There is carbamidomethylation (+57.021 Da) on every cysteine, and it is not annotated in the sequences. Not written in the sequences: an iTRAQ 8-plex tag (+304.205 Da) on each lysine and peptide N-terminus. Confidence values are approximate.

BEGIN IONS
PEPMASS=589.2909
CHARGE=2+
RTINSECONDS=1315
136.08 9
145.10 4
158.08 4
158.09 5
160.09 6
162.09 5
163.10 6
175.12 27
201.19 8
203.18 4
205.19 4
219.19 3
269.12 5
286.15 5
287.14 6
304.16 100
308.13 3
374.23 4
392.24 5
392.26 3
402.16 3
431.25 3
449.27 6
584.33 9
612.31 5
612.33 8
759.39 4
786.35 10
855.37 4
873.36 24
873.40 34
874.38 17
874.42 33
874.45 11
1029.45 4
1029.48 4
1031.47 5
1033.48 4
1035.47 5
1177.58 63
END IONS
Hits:
  SGYFDER (confident)
PTMs: only the fixed ones
Molecular formula: C45[13C]7H76N13[15N]O17
Monoisotopic mass: 1176.5718 Da
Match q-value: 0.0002
From protein: Creatine kinase U-type, mitochondrial (CKMT1B, A0ABI8ACP1)
Neutral mass: 1176.567 Da
Assignments: [(136.08, "immonium Y"), (158.09, "y1-NH3"), (175.12, "y1"), (286.15, "y2-H2O"), (287.14, "y2-NH3"), (304.16, "y2"), (402.16, "y3-NH3"), (431.25, "b2-H2O"), (449.27, "b2"), (584.33, "a3"), (612.33, "b3"), (759.39, "b4"), (786.35, "y6"), (874.42, "b5"), (1177.58, "parent")]

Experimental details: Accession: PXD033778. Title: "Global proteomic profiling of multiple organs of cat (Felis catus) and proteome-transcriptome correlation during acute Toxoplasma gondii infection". Sample origin: Felis catus. Sample conditions: time: 7 days post-infection. Digestion was done with trypsin. Note that the instrument was TripleTOF 5600.